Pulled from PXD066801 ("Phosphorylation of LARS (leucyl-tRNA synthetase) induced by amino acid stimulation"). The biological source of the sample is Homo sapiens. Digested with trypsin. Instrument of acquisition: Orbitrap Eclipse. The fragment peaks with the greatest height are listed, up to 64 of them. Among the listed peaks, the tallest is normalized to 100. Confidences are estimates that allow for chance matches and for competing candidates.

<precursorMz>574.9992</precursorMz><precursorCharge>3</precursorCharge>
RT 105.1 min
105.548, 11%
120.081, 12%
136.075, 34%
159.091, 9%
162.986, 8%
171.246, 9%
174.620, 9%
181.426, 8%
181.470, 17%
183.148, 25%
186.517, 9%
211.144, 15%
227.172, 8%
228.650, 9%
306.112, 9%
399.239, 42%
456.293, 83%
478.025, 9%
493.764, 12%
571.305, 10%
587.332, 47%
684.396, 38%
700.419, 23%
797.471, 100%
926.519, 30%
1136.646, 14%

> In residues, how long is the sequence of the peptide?
A total of 15 residues.

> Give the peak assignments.
b7 at 797.47, y4 at 456.29, y5 at 587.33, b7^2+ at 399.24, b6 at 684.40, b8 at 926.52, PL-28 internal at 183.15, y6 at 700.42, PL internal at 211.14, b10 at 1136.65, b5 at 571.31, y4^2+ at 228.65

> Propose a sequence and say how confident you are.
LKEAELLEPLMPAIR
Confidence in the match: confident, 99%

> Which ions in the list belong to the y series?
y4, y5 and y6.

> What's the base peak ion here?
That's b7 at m/z 797.471, in other words the first 7 residues (LKEAELL), charge 1+.